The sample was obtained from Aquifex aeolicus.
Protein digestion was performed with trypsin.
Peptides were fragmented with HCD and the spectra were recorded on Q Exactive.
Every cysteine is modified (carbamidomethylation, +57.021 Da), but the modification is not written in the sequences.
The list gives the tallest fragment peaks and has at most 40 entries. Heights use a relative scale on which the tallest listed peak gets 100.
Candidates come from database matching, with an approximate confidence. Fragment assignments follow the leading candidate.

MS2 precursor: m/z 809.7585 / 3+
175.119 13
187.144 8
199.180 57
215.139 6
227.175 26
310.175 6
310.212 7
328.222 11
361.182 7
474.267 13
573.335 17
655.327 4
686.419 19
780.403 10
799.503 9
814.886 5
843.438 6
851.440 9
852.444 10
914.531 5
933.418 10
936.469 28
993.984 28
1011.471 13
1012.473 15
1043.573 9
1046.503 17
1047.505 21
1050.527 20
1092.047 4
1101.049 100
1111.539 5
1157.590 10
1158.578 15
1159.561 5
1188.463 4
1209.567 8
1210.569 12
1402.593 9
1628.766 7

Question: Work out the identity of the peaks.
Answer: 175.119 (y1); 361.182 (y3); 474.267 (y4); 573.335 (y5); 686.419 (y6); 799.503 (y7); 914.531 (y8); 1043.573 (y9); 843.438 (y14++); 936.469 (y16++); 993.984 (y17++); 1050.527 (y18++); 1101.049 (y19++); 1157.590 (y20++); 227.175 (b2); 328.222 (b3); 1628.766 (b14); 814.886 (b14++); 1092.047 (y19-H2O++); 310.212 (b3-H2O); 199.180 (a2); 187.144 (internal-IT-CO); 215.139 (internal-IT)

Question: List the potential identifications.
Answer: IITLDGEERELDEDILVIADR - 99%